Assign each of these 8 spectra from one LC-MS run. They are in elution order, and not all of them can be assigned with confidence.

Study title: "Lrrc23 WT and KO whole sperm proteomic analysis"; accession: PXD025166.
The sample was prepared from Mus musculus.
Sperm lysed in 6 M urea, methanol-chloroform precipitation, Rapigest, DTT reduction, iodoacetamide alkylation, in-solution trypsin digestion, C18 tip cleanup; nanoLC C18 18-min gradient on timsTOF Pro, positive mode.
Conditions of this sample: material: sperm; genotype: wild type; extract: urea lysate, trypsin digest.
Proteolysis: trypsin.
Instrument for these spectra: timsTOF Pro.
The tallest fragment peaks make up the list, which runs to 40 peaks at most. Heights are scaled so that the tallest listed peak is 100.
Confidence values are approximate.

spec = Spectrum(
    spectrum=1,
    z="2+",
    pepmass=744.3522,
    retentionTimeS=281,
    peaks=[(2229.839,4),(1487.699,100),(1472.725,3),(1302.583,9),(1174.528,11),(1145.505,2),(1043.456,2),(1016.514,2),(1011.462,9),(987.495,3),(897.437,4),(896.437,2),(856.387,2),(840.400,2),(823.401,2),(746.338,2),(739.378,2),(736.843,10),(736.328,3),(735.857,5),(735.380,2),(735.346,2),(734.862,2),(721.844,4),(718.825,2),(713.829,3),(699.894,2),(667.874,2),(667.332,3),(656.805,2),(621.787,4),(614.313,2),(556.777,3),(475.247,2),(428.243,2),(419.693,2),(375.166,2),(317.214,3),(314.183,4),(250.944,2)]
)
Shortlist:
- (cam)-KQYDTYGEEGLK	75%
- K(cam)QYDTYGEEGLK	10%
The site of the modification is ambiguous.
Interpreted peaks (top candidate):
- 1487.70: parent+
- 1174.53: y10+
- 1302.58: y11+
- 1011.46: y9+
- 314.18: b2+
- 317.21: y3+
- 896.44: y8+
- 856.39: b6+
- 735.35: parent-H2O++
- 614.31: y6-H2O+
- 419.69: b6-H2O++

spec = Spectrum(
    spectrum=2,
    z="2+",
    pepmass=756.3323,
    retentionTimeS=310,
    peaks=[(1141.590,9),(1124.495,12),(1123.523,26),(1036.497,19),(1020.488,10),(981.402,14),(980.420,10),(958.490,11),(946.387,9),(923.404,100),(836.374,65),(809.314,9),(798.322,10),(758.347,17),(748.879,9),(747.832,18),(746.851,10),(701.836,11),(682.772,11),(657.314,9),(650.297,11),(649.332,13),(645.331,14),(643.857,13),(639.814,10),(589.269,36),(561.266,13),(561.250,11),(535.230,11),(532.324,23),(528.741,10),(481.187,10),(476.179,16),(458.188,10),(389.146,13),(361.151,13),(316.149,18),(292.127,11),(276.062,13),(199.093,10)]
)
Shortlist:
- C(cam)DLSLSGGE(cam)SSSQK	35%
Interpreted peaks:
- 923.40: y9+
- 836.37: y8+
- 589.27: b5+
- 1123.52: y11+
- 1036.50: y10+
- 316.15: int(DLS)
- 747.83: parent-NH3++
- 476.18: b4+
- 276.06: b2+
- 561.27: a5+
- 389.15: b3+
- 361.15: a3+

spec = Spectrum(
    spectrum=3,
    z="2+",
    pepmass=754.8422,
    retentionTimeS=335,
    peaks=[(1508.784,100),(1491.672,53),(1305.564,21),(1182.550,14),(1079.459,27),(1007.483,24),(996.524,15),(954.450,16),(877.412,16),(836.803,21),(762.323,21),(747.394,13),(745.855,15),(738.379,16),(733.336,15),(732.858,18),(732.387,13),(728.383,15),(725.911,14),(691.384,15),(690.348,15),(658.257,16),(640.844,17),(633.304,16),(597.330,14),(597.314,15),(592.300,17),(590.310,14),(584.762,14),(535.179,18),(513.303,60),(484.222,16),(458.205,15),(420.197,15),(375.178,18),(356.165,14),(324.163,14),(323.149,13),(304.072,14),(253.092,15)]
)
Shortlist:
- YYEVNHC(cam)LPE(cam)K	30%
Interpreted peaks:
- 1079.46: b8+
- 954.45: y7+
- 745.86: parent-H2O++
- 1182.55: y9+

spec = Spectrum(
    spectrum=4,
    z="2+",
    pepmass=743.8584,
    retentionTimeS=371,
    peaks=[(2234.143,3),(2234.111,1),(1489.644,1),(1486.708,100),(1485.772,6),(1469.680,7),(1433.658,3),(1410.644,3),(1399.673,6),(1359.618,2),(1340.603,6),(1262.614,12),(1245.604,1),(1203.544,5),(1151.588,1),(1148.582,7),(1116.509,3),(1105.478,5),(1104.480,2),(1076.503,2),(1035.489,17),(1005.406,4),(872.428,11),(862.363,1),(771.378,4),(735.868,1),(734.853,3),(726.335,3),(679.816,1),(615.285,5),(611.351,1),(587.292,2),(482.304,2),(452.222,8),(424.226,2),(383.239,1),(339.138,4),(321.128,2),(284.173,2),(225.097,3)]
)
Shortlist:
- SHNLYTC(cam)EVVHK	99%
Interpreted peaks:
- 1486.71: parent+
- 1035.49: y8+
- 1262.61: y10+
- 872.43: y7+
- 452.22: b4+
- 1148.58: y9+
- 1340.60: b11+
- 1399.67: y11+
- 1203.54: b10+
- 615.29: b5+
- 1005.41: b8+
- 339.14: b3+
- 771.38: y6+
- 225.10: b2+
- 734.85: parent-H2O++
- 284.17: y2+
- 424.23: a4+
- 587.29: a5+
- 321.13: b3-H2O+
- 1104.48: b9+
- 482.30: y4+
- 611.35: y5+
- 383.24: y3+
- 1245.60: y10-NH3+

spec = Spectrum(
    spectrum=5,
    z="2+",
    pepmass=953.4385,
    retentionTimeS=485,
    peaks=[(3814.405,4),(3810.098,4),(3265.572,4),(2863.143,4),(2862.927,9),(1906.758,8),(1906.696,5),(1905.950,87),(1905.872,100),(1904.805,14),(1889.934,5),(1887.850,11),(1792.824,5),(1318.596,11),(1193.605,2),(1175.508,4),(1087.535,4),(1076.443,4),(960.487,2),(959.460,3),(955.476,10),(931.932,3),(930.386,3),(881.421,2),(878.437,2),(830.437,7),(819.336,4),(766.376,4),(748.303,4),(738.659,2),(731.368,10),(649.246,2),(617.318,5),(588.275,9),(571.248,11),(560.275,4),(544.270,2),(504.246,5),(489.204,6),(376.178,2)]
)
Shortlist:
- (cam)-GPNYVC(cam)AQEVNLQNDK	65%
Interpreted peaks:
- 1905.87: parent+
- 1318.60: y11+
- 571.25: b5-NH3+
- 731.37: y6+
- 588.28: b5+
- 830.44: y7+
- 489.20: b4+
- 504.25: y4+
- 617.32: y5+
- 748.30: b6+
- 1175.51: b10+
- 1087.54: y9+
- 1076.44: b9+
- 819.34: b7+
- 560.28: a5+
- 930.39: b8-NH3+
- 959.46: y8+
- 376.18: y3+
- 544.27: y9++

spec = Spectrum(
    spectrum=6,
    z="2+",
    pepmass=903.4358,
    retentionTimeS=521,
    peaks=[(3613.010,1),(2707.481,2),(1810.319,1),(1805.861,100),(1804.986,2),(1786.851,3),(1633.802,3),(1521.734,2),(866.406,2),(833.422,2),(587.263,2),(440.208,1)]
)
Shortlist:
- (cam)-DITAEEEKEEVESLK	35%
Interpreted peaks:
- 1805.86: parent+
- 1633.80: y14+
- 587.26: b5+
- 833.42: y7+
- 440.21: b4-H2O+

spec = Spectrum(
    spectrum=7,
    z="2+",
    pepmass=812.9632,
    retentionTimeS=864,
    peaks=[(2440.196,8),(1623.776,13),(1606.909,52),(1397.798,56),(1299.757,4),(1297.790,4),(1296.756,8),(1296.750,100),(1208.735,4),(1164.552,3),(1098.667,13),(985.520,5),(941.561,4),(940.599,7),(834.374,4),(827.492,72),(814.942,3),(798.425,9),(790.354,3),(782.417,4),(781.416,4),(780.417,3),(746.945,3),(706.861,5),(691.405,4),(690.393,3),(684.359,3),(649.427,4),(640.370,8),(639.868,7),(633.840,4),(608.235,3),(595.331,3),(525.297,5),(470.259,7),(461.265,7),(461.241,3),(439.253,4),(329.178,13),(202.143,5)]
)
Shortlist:
- (cam)-GLTPTGTLPLGVLSGGK	40%
Interpreted peaks:
- 1296.75: y14+
- 827.49: y9+
- 1397.80: y15+
- 1098.67: y12+
- 329.18: b3+
- 798.43: b8+
- 640.37: y14-NH3++
- 639.87: y14-H2O++
- 470.26: int(PTGTL)
- 940.60: y10+
- 461.27: y5+
- 690.39: y15-H2O++
- 780.42: b8-H2O+
- 746.95: y16-H2O++

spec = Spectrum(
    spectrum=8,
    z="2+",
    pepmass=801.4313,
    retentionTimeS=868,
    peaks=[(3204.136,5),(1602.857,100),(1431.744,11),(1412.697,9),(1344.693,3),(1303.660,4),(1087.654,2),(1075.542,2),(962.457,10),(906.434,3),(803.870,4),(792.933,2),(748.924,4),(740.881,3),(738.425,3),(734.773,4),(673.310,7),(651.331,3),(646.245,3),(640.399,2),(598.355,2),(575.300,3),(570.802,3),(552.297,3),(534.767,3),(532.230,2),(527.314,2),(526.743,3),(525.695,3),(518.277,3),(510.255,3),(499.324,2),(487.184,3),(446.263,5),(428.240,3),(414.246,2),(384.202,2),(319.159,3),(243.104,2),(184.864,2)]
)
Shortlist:
- (cam)-IKDLLQQMEEGLK	85%
Interpreted peaks:
- 1431.74: y12+
- 962.46: y8+
- 446.26: y4+
- 1303.66: y11+
- 575.30: y5+
- 1075.54: y9+
- 640.40: b5+
- 527.31: b4+
- 499.32: a4+